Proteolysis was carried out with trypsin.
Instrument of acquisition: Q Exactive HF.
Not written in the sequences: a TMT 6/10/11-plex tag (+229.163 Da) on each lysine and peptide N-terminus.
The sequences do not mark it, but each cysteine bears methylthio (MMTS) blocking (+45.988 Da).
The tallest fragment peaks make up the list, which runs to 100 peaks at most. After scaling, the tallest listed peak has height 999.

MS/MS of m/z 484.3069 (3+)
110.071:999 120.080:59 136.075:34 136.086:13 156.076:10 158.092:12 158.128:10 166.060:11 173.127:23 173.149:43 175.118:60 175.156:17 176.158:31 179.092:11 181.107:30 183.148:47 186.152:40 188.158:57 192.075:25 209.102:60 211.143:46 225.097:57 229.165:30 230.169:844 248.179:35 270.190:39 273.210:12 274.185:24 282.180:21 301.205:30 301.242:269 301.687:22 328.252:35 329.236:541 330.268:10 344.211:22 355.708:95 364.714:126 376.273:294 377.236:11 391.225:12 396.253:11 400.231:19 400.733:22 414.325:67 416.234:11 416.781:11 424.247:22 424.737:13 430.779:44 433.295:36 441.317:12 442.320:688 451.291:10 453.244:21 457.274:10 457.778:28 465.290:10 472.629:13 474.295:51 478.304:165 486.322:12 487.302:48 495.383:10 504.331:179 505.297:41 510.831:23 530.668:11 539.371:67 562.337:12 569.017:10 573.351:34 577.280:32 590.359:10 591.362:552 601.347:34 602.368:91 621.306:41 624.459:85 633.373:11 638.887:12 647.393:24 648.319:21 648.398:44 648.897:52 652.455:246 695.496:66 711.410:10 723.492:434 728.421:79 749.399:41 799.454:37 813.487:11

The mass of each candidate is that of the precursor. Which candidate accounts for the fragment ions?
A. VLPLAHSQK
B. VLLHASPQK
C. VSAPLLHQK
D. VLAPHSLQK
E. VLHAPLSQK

Chosen: A (VLPLAHSQK). Ion matches (b and y): 15 for A, 6 for B, 5 for C, 6 for D and 8 for E.

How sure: almost certain
Peak assignments: 110.07 -> imm(H) | 181.11 -> internal AH-CO | 183.15 -> internal LP-CO | 209.10 -> internal AH | 211.14 -> internal LP | 225.10 -> internal HS | 230.17 -> cleaved tag | 282.18 -> internal PLA | 301.24 -> a1 | 329.24 -> b1 | 355.71 -> y4-H2O^2 | 364.71 -> y4^2 | 376.27 -> y1 | 391.23 -> y5-H2O^2 | 400.23 -> y5^2 | 414.33 -> a2 | 430.78 -> b6^2 | 442.32 -> b2 | 465.29 -> b7-H2O^2 | 474.30 -> b7^2 | 478.30 -> precursor-H2O^3 | 486.32 -> y2-H2O | 487.30 -> y2-NH3 | 504.33 -> y2 | 505.30 -> y7^2 | 539.37 -> b3 | 573.35 -> y3-H2O | 591.36 -> y3 | 624.46 -> a4 | 652.46 -> b4 | 695.50 -> a5 | 723.49 -> b5 | 728.42 -> y4 | 799.45 -> y5